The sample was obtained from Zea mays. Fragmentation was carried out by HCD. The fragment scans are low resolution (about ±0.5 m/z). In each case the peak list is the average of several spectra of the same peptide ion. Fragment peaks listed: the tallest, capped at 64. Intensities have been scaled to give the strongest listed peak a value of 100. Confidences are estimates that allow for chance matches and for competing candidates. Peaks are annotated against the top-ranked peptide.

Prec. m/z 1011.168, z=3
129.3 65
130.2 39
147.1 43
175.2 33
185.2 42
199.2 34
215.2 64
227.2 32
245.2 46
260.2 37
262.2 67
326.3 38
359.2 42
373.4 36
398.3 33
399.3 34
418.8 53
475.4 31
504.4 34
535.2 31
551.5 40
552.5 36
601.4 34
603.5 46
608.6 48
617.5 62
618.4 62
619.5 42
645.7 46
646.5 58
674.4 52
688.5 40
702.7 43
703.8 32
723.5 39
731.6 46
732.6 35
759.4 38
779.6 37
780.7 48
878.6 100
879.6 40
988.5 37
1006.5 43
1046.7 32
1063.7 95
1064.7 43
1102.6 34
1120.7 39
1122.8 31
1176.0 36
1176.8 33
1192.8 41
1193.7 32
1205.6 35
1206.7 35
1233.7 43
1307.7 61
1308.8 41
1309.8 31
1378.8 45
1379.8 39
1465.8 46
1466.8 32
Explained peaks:
147.1 y1 +K
260.2 y2 +I
373.4 y3 +L
504.4 y4 +M
618.4 y5 +N
731.6 y6 +L
878.6 y7 +F
1006.5 y8 +Q
1063.7 y9 +G
1192.8 y10 +E
1307.7 y11 +D
1378.8 y12 +A
1465.8 y13 +S
1120.7 b9
1233.7 b10 +L
617.5 b10++
326.3 b3-H2O
1102.6 b9-H2O
215.2 a2
879.6 y7 isotope
1064.7 y9 isotope
1193.7 y10 isotope
1308.8 y11 isotope
1379.8 y12 isotope
1466.8 y13 isotope
Match: EITAK(ac)HPWN(deam)LMTTSADEGQFLNMLIK 98%
Backbone bonds with an ion: 15 of 25; Source protein: Caffeoyl-CoA O-methyltransferase 2 (CCOAOMT2, Q9XGD5); Location: 68-93; Order taken from the database: E1-N9, M11-T13